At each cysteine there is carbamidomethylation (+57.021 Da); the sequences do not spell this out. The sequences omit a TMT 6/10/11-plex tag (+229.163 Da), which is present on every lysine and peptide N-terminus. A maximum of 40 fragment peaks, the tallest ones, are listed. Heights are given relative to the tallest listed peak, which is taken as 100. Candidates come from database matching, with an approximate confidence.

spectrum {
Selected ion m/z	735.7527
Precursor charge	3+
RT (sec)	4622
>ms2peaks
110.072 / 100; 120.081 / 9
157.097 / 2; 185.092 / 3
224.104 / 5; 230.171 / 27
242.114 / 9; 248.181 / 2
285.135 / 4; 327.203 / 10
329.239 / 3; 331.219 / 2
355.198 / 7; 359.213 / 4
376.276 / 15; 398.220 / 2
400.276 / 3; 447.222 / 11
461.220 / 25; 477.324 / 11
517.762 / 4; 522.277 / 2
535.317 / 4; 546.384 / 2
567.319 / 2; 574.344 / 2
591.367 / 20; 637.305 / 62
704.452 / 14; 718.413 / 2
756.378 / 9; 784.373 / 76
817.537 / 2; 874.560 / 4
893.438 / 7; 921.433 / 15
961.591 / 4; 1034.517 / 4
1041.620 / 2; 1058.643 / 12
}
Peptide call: EYDFHLLPSGIINTK (very high, 99%)
Modified residues: only the fixed ones | Molecular formula: C97[13C]8H163N21[15N]2O28 | Theoretical neutral mass: 2204.2247 Da | Precursor error: +5.2 ppm | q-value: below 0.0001 | Source protein: Adenylosuccinate synthetase isozyme 1 (Adss1, P28650) | Location: 79-93 | Precursor neutral mass: 2204.236 Da | Residues whose order the peaks leave open: none
Ion assignments:
110.07	imm. H
120.08	imm. F
157.10	PS-CO internal
185.09	PS internal
224.10	PSG-H2O internal
230.17	tag ion
242.11	PSG internal
285.14	FH internal
331.22	a1
355.20	LPSG internal
359.21	b1
376.28	y1
398.22	FHL internal
461.22	b5++
477.32	y2
517.76	b6++
522.28	b2
574.34	y3-NH3
591.37	y3
637.31	b3
704.45	y4
756.38	a4
784.37	b4
817.54	y5
874.56	y6
893.44	a5
921.43	b5
961.59	y7
1034.52	b6
1041.62	y8-NH3
1058.64	y8

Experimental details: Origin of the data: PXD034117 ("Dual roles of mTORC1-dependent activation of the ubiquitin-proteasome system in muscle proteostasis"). Taxonomy: Mus musculus. Experimental condition: material: skeletal muscle. Digestion: trypsin. Instrument for these spectra: Q Exactive HF.